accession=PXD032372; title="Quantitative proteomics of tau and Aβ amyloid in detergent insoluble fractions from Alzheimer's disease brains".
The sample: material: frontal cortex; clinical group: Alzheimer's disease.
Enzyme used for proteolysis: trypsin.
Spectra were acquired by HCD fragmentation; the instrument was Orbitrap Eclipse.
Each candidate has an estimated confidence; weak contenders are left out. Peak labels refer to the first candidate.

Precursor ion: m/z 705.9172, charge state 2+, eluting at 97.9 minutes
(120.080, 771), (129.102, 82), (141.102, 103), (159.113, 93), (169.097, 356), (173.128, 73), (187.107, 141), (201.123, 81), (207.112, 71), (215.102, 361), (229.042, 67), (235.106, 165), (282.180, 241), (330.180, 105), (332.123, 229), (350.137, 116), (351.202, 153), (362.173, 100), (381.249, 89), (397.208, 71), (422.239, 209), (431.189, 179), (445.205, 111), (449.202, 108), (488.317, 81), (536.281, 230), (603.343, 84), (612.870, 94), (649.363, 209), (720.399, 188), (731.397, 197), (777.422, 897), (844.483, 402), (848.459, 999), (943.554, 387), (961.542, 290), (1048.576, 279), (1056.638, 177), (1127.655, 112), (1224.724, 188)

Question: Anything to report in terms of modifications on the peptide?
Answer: Modifications to report: none.

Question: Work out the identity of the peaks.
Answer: 488.317 [y4], 603.343 [y5], 731.397 [y6], 844.483 [y7], 943.554 [y8], 1056.638 [y9], 1224.724 [y11], 612.870 [y11++], 187.107 [b2], 169.097 [b2-H2O], 159.113 [a2], 282.180 [PAI internal], 381.249 [VPAI internal]

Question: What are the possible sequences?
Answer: SVPAIVLQDLSLR, probability 99%

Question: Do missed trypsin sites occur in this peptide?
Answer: None.

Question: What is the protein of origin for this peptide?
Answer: Synaptotagmin-12 (SYT12, Q8IV01), residues 357 to 369.